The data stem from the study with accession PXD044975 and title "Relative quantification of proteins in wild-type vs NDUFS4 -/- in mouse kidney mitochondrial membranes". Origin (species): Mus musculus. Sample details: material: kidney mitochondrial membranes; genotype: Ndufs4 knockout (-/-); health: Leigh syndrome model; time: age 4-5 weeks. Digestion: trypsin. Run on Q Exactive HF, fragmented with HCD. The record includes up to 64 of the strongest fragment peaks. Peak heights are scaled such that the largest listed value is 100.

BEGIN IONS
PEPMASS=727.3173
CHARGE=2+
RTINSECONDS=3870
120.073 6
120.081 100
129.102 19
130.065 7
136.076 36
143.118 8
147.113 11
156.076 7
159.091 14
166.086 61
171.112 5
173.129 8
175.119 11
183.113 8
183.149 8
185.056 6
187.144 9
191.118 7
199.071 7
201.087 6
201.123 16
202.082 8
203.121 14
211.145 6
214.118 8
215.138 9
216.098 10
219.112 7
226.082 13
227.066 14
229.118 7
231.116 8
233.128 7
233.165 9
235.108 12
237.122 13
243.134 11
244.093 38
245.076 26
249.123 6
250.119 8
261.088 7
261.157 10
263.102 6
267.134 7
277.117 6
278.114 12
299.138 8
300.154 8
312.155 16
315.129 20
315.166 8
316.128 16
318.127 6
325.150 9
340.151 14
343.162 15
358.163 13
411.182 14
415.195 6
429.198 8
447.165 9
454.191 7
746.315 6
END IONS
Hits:
  EDIAMWEVNEAF	0.99
Mass error: -2.1 ppm | Share of listed intensity explained: 42% | Bonds covered: 6 of 11 | Protein's organism: Mus musculus | Residues whose order the peaks leave open: E1-D2, M5-W6, E7-E10
Peak labels: Imm-F (120.08), Imm-W (159.09), y1 (166.09), y2-H2O (219.11), b2-H2O (227.07), y2 (237.12), b2 (245.08), internal DIA (300.15), internal NEA (315.13), internal EVN-H2O (325.15), b3-H2O (340.15), internal EVN (343.16), b3 (358.16), b4-H2O (411.18), internal WEV (415.20), b4 (429.20), b6 (746.32)